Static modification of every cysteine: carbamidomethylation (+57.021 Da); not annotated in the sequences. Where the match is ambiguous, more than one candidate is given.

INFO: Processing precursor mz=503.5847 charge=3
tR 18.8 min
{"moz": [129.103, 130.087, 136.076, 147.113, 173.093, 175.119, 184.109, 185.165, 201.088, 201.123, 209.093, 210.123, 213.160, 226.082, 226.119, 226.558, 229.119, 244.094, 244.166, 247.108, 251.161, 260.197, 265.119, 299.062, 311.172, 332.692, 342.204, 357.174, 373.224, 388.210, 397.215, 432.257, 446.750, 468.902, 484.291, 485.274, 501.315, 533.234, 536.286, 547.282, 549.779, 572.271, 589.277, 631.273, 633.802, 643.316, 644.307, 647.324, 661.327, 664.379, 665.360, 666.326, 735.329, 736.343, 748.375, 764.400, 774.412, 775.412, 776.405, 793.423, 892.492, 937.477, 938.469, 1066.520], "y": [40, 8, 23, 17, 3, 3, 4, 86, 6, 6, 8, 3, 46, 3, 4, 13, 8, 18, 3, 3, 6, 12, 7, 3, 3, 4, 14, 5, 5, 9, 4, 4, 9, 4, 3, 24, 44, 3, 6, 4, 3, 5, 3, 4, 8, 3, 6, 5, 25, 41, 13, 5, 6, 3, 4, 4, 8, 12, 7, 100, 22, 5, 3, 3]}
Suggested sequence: NKAEEYINDREK
P(correct): 99%
Mods: none
Molecular formula: C63H101N19O24
Error: +3.7 ppm
Bonds covered: 8 of 11
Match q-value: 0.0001
Protein: DUF1232 domain-containing protein (Ferpe_0558, H9UB00)
Species: Fervidobacterium pennivorans
Measured neutral mass: 1507.732 Da
Peak annotations: y(1)-H2O 129.103; y(5) 661.327; imm Y 136.076; y(1) 147.113; y(6) 774.412; y(10)++ 633.802; y(1)-NH3 130.087; y(5)-NH3 644.307; b(6) 735.329; b(5) 572.271; y(7) 937.477; y(4) 547.282; b(2)-NH3 226.119; y(3) 432.257; y(5)-H2O 643.316; y(9)-H2O++ 589.277; y(8) 1066.520

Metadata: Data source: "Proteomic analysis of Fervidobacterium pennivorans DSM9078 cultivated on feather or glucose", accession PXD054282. Sample organism: Fervidobacterium pennivorans DSM 9078. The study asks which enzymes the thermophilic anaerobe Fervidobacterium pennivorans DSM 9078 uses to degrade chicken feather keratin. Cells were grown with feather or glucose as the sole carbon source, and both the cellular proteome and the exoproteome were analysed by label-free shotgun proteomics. Recorded for this sample: strain: DSM 9078; genome: CP003260. The proteins were cleaved with trypsin. For these measurements the instrument was Orbitrap Exploris 480.